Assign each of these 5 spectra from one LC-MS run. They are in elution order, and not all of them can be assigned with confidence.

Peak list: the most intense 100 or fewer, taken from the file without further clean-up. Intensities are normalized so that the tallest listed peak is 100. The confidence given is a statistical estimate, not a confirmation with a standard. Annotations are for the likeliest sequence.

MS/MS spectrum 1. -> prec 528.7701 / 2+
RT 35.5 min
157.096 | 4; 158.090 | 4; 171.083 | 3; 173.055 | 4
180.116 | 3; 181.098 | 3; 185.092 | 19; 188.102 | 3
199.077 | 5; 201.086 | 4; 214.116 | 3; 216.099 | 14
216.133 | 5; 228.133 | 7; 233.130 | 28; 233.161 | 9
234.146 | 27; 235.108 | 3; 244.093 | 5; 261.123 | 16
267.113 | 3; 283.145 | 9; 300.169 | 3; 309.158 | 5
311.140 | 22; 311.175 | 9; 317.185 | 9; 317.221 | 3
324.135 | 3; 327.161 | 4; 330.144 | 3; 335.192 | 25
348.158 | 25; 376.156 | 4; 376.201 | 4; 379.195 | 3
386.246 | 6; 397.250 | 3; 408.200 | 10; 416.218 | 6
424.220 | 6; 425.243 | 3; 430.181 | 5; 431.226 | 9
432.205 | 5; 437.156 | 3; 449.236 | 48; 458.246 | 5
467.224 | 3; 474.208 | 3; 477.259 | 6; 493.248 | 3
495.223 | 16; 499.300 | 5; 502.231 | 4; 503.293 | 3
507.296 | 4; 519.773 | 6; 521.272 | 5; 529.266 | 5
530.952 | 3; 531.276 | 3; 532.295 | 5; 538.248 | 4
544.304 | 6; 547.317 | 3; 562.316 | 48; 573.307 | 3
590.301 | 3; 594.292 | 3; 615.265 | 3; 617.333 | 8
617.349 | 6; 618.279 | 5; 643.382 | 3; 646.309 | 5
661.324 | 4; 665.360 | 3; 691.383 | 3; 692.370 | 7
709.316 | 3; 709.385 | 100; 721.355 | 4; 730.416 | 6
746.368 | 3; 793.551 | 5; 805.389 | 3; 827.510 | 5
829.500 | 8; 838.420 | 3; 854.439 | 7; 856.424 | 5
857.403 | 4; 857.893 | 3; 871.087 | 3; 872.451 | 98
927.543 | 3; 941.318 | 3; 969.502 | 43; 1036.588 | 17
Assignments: 234.146 -> y2 +SK; 335.192 -> y3 +T; 449.236 -> y4 +N; 562.316 -> y5 +I; 709.385 -> y6 +F; 872.451 -> y7 +Y; 969.502 -> y8 +P; 185.092 -> b2 +SP; 348.158 -> b3 +Y; 495.223 -> b4 +F; 216.133 -> y2-H2O; 317.185 -> y3-H2O; 431.226 -> y4-H2O; 432.205 -> y4-NH3; 544.304 -> y5-H2O; 691.383 -> y6-H2O; 854.439 -> y7-H2O; 330.144 -> b3-H2O; 590.301 -> b5-H2O; 805.389 -> b7-H2O; 157.096 -> a2; 188.102 -> NT-CO internal; 216.099 -> NT internal; 228.133 -> IN internal; 233.130 -> PY-CO internal; 261.123 -> PY internal; 283.145 -> YF-CO internal; 311.140 -> YF internal; 424.220 -> YFI internal; 521.272 -> PYFI internal
Interpretation: SPYFINTSK
Confidence: 0.99
Modified residues: none
Formula: C49H73N11O15
Calculated monoisotopic mass: 1055.5288 Da
Intensity explained: 66%
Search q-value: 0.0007

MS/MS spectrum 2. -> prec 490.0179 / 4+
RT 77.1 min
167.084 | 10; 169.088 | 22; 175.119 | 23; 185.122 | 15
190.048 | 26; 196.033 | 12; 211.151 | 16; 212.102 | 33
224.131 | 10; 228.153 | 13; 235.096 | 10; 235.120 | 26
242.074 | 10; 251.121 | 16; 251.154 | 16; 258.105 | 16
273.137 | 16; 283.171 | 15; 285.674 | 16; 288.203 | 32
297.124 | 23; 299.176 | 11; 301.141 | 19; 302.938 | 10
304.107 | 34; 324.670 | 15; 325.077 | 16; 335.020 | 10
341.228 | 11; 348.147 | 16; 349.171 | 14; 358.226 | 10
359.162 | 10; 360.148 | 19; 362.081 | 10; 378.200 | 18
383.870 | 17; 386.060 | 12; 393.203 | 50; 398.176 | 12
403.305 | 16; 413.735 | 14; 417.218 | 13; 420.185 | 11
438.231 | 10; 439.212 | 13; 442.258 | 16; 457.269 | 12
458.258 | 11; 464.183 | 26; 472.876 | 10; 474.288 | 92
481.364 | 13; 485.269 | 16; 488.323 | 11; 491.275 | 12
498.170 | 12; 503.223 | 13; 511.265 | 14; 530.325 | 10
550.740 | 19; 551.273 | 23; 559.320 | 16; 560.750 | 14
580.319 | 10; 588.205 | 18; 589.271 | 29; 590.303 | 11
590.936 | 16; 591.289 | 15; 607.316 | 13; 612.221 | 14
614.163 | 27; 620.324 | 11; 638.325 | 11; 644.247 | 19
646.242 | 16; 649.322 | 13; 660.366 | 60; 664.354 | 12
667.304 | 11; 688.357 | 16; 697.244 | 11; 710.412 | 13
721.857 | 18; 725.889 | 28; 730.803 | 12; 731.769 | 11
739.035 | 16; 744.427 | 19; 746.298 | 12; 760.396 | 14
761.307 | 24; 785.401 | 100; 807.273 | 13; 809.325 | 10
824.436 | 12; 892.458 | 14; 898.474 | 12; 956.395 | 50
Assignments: 175.119 -> y1 +R; 688.357 -> y6; 785.401 -> y7 +P; 393.203 -> y7++; 898.474 -> y8 +L; 299.176 -> b3 +NAL
Interpretation: NALLPNWLHLPVGYHGR
Confidence: 0.30

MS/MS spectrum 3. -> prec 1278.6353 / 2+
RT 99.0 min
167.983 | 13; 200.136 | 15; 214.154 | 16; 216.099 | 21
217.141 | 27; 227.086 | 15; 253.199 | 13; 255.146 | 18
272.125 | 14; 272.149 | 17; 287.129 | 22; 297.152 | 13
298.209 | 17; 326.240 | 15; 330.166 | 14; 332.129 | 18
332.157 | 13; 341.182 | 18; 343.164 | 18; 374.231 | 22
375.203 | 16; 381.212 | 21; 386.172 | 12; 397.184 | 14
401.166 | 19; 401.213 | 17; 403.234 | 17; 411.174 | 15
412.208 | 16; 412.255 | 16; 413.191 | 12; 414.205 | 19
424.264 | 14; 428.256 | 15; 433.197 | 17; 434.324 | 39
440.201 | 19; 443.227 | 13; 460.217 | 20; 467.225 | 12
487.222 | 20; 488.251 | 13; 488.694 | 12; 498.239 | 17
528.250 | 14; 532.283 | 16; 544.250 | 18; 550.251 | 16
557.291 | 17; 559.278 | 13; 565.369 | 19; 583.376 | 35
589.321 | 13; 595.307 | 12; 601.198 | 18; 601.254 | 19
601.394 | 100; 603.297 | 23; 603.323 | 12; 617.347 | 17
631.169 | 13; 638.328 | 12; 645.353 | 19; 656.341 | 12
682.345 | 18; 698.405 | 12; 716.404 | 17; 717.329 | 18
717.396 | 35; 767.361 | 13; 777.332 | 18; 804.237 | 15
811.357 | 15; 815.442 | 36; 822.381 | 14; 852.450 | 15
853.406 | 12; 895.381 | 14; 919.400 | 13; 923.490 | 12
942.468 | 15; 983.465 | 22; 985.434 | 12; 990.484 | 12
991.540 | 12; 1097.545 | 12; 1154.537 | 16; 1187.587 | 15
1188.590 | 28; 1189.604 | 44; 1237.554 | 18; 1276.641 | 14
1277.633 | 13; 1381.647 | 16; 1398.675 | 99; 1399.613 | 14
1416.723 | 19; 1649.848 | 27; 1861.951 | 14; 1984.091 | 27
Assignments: 381.212 -> y3 +FSK; 595.307 -> y5 +DV; 682.345 -> y6 +S; 1097.545 -> y10; 1398.675 -> y13 +PFG; 645.353 -> b6; 716.404 -> b7 +A; 1381.647 -> y13-NH3
Interpretation: FLLAAEAVDDIPFGITSNSDVFSK
Confidence: 0.65

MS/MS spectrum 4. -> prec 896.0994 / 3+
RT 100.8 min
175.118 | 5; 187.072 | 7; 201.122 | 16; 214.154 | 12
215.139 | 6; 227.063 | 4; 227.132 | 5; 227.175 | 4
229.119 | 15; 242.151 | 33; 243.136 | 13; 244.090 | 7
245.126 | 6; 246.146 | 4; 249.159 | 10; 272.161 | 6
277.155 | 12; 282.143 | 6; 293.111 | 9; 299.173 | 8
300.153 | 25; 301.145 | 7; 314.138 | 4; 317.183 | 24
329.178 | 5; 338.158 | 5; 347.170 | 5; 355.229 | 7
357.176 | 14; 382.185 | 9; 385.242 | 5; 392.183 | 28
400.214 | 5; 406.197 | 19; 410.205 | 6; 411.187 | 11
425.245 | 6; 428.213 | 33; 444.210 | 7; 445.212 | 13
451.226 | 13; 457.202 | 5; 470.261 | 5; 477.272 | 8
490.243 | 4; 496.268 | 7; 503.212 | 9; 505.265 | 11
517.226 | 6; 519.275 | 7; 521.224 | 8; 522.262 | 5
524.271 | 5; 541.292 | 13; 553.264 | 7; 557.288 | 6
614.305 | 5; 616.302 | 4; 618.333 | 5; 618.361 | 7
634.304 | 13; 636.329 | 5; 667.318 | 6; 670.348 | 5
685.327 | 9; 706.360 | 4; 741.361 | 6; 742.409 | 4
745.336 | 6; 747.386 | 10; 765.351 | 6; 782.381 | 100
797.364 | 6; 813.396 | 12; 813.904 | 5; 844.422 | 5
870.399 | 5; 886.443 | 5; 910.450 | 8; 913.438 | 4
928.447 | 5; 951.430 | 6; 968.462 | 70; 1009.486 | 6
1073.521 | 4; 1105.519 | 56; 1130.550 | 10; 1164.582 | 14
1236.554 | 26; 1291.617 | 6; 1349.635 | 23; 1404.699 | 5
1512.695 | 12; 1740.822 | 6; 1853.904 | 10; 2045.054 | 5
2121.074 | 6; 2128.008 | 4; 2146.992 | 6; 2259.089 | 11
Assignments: 175.118 -> y1 +R; 451.226 -> y3 +FE; 522.262 -> y4 +A; 685.327 -> y5 +Y; 782.381 -> y6 +P; 968.462 -> y7 +W; 1105.519 -> y8 +H; 553.264 -> y8++; 1236.554 -> y9 +M; 1349.635 -> y10 +L; 1512.695 -> y11 +Y; 813.396 -> y12++ +L; 1740.822 -> y13 +D; 1853.904 -> y14 +L; 1073.521 -> y16++ +EY; 2259.089 -> y17 +L; 187.072 -> b2 +AD; 300.153 -> b3 +L; 428.213 -> b4 +Q; 541.292 -> b5 +L; 670.348 -> b6 +E; 667.318 -> y5-H2O; 765.351 -> y6-NH3; 951.430 -> y7-NH3; 2128.008 -> y16-H2O; 282.143 -> b3-H2O; 410.205 -> b4-H2O; 411.187 -> b4-NH3; 524.271 -> b5-NH3; 2146.992 -> b17-H2O; 272.161 -> a3; 201.122 -> DL-CO internal; 214.154 -> LQ-CO internal; 229.119 -> DL internal; 242.151 -> LQ internal; 249.159 -> YL-CO internal; 277.155 -> YL internal; 293.111 -> EY internal; 357.176 -> DLQ internal; 392.183 -> YLD internal; 406.197 -> LEY internal; 470.261 -> DLQL internal; 505.265 -> YLDL internal; 521.224 -> EYLD internal; 813.904 -> y12++ 13C
Interpretation: ADLQLEYLDLYLMHWPYAFER
Confidence: 0.99
Modified residues: none
Formula: C128H180N28O34S
Calculated monoisotopic mass: 2685.2937 Da
Intensity explained: 66%
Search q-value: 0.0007

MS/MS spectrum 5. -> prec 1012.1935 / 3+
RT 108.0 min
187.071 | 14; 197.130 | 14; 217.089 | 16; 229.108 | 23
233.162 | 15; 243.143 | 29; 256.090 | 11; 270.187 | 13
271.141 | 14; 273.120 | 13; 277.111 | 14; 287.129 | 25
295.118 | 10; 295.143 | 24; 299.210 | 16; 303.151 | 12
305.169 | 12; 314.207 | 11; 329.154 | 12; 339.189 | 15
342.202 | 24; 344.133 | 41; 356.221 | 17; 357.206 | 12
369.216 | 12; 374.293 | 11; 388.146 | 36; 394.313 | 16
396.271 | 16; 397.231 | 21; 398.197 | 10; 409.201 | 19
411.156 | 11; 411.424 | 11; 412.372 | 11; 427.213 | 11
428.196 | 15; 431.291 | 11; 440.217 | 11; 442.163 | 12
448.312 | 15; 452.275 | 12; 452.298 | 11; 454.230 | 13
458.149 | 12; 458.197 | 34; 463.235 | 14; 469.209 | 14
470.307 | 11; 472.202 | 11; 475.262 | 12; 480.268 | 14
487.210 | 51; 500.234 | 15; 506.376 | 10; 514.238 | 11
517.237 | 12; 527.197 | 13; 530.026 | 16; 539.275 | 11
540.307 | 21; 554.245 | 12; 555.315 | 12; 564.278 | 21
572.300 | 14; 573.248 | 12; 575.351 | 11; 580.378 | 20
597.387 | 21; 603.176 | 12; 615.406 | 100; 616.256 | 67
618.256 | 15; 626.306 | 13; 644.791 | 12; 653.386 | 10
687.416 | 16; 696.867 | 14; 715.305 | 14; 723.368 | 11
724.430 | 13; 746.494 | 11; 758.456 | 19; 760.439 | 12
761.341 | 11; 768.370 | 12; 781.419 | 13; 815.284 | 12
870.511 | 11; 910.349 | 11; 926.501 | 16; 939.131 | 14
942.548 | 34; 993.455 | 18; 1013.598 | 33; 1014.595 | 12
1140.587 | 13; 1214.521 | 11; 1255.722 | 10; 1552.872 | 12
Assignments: 687.416 -> y6; 942.548 -> y9 +LAA; 1255.722 -> y12 +EIA; 1552.872 -> y15 +PVT; 273.120 -> b2 +[Carbamyl]-TQ; 388.146 -> b3 +D; 487.210 -> b4 +V; 616.256 -> b5 +E; 910.349 -> b7 +YM; 256.090 -> b2-NH3; 469.209 -> b4-H2O
Interpretation: [Carbamyl]-TQDVEYMFGVVGIPVTEIALAAQELGIK
Confidence: 0.40

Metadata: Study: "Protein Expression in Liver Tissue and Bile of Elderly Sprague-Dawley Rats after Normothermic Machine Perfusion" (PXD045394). The sample analysed here came from Rattus norvegicus. Liver tissue homogenized and lyophilized; bile after 6 h perfusion; FASP digestion and desalting; nanoHPLC (UltiMate 3000) coupled to ESI-QTOF Impact II; ProteinScape label-free quantification, emPAI for bile. Sample details: strain: Sprague-Dawley; material: liver tissue. Peptides were generated by digestion with trypsin. MS/MS acquired on impact II.